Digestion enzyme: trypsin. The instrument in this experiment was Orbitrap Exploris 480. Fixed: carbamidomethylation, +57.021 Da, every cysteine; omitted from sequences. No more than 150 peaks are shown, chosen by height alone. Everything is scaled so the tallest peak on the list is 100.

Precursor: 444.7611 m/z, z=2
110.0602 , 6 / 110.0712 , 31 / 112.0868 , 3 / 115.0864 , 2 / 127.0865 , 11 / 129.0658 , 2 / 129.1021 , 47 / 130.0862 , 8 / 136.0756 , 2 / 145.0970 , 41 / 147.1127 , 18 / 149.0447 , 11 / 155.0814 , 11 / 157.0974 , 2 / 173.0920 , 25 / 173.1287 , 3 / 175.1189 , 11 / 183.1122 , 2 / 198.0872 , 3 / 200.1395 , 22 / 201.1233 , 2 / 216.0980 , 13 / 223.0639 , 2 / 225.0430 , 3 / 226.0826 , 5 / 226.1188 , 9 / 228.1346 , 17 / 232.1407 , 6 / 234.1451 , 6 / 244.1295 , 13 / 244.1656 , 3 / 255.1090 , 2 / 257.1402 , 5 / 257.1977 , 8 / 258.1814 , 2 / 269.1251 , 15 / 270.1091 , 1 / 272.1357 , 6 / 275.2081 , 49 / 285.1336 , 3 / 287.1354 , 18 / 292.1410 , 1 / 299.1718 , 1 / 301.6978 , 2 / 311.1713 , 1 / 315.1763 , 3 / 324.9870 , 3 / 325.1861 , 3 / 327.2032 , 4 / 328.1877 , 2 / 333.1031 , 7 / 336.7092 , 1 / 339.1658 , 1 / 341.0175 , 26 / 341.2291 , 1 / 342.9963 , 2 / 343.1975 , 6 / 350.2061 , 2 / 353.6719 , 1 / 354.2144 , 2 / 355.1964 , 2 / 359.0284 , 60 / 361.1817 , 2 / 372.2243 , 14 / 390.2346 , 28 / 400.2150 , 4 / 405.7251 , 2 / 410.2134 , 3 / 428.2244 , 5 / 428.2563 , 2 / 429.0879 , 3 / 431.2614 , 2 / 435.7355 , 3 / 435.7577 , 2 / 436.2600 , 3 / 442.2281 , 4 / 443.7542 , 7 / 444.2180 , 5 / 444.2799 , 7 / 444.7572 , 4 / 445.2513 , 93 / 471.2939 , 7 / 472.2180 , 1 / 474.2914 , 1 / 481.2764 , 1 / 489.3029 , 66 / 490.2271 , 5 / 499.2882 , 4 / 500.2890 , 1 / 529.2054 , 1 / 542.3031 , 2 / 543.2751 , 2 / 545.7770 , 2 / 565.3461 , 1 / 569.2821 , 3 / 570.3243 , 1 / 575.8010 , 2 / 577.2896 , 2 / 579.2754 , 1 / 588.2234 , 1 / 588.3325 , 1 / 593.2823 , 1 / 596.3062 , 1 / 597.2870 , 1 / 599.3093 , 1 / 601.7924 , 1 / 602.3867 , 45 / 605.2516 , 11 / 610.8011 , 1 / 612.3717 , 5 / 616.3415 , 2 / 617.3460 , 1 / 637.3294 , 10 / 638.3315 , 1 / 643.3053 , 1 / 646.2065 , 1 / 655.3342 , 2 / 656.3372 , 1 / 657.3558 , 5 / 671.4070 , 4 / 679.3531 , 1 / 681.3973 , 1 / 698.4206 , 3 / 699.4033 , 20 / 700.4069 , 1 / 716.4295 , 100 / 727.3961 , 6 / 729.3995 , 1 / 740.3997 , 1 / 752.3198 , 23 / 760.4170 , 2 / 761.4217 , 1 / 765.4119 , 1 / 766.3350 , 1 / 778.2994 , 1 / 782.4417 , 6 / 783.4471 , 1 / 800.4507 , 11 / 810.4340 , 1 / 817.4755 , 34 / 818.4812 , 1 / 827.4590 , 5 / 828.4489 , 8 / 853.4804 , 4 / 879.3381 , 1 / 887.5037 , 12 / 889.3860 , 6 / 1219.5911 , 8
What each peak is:
m/z 147.1127: y1
m/z 275.2081: y2
m/z 390.2346: y3
m/z 489.3029: y4
m/z 602.3867: y5
m/z 301.6978: y5^2+
m/z 716.4295: y6
m/z 817.4755: y7
m/z 173.0920: b2
m/z 287.1354: b3
m/z 400.2150: b4
m/z 499.2882: b5
m/z 129.1021: y1-18
m/z 130.0862: y1-17
m/z 257.1977: y2-18
m/z 258.1814: y2-17
m/z 372.2243: y3-18
m/z 471.2939: y4-18
m/z 698.4206: y6-18
m/z 699.4033: y6-17
m/z 350.2061: y6-17^2+
m/z 800.4507: y7-17
m/z 155.0814: b2-18
m/z 269.1251: b3-18
m/z 270.1091: b3-17
m/z 481.2764: b5-18
m/z 596.3062: b6-18
m/z 597.2870: b6-17
m/z 145.0970: a2
m/z 435.7577: parent-18^2+
m/z 444.7572: parent^2+
m/z 198.0872: TN-18 internal
m/z 200.1395: NI-28 internal
m/z 216.0980: TN internal
m/z 228.1346: NI internal
m/z 244.1295: DK internal
m/z 327.2032: NIV internal
m/z 328.1877: IVD internal
m/z 343.1975: VDK internal
m/z 442.2281: NIVD internal
m/z 500.2890: b5 13C
m/z 700.4069: y6-17 13C
m/z 818.4812: y7 13C
Suggested sequence: ATNIVDKK [high, 99%]
Elemental formula: C38H69N11O13; Calculated mass: 887.5076 Da; Error: +0.0 ppm; Bonds covered: 7 of 7; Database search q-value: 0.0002; Measured neutral mass: 887.508 Da